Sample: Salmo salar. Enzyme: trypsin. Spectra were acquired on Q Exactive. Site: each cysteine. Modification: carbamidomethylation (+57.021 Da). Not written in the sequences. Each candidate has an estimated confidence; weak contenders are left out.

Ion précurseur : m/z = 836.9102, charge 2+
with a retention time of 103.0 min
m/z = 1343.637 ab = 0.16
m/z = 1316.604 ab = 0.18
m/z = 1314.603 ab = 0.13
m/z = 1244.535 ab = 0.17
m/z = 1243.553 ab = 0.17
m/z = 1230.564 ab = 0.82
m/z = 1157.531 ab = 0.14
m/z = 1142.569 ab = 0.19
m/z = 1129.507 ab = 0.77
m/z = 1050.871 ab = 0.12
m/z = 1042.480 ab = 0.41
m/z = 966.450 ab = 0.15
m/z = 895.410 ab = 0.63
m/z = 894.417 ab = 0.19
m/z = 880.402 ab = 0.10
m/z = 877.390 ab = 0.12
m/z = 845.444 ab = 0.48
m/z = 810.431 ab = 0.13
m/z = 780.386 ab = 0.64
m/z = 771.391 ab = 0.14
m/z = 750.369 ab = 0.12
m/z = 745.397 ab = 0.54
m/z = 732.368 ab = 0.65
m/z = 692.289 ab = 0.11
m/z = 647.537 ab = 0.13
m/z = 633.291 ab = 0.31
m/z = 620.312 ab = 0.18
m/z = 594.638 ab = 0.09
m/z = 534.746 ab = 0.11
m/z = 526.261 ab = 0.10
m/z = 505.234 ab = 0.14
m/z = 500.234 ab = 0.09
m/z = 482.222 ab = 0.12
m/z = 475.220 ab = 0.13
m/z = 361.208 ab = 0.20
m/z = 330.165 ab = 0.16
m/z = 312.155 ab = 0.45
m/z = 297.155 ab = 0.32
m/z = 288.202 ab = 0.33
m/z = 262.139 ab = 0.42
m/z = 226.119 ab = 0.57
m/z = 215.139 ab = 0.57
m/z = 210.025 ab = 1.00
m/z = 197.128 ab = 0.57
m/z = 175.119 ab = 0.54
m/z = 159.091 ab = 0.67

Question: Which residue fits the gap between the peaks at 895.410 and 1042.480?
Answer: Between the peaks lies a gap of 147.070, matching phenylalanine (F), for which the residue mass is 147.068.

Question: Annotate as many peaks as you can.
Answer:
175.119  y1
288.202  y2
780.386  y6
895.410  y7
1042.480  y8
1129.507  y9
1230.564  y10
1343.637  y11
330.165  b3
312.155  b3-H2O

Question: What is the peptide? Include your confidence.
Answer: VTELTSFDSEFELR (99%)

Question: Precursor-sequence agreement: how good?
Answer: Computed m/z 836.9069, giving +4.0 ppm error.